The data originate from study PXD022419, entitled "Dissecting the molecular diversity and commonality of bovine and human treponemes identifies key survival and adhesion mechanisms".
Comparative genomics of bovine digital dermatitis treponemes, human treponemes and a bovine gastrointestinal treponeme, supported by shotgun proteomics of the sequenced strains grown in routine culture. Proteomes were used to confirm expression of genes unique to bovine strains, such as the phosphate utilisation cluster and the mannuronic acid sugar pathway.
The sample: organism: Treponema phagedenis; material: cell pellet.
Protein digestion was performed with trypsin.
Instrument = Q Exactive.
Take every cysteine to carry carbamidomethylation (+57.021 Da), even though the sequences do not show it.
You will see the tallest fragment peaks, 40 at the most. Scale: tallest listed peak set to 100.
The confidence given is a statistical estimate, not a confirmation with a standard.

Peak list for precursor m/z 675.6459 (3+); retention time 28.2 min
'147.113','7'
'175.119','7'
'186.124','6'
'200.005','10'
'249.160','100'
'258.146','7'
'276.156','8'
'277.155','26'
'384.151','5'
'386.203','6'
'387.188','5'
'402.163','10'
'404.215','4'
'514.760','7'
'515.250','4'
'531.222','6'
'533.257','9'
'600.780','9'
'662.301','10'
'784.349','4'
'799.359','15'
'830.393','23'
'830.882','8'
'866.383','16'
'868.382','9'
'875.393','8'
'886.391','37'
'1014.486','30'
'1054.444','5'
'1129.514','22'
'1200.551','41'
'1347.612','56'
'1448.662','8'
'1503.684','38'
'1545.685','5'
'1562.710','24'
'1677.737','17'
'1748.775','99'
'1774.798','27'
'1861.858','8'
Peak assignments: {"147.113": "y1 +K", "276.156": "y2 +E", "404.215": "y3 +Q", "533.257": "y4 +E", "662.301": "y5 +E", "799.359": "y6 +H", "886.391": "y7 +S", "1014.486": "y8 +K", "1129.514": "y9 +D", "1200.551": "y10 +A", "600.780": "y10 2+", "1347.612": "y11 +F", "1448.662": "y12 +T", "1562.710": "y13 +N", "1677.737": "y14 +D", "1748.775": "y15 +A", "1861.858": "y16 +L", "277.155": "b2 +YL", "875.393": "b15 2+", "258.146": "y2-H2O", "386.203": "y3-H2O", "387.188": "y3-NH3", "515.250": "y4-H2O", "868.382": "y7-H2O", "1545.685": "y13-NH3", "866.383": "b15-H2O 2+", "249.160": "a2", "402.163": "int ADNT"}
Plausible peptides:
1. YLADNTFADKSHEEQEK (99%)
Modified residues: none
Molecular formula: C87H129N23O33
Precursor error: +1.8 ppm
Cleavages seen: 16 of 16
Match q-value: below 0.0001
Protein match: F420-0--gamma-glutamyl ligase (FUT82_04200, A0A0B7GWU1)
Location: 320-336
Residues the ladder does not order: none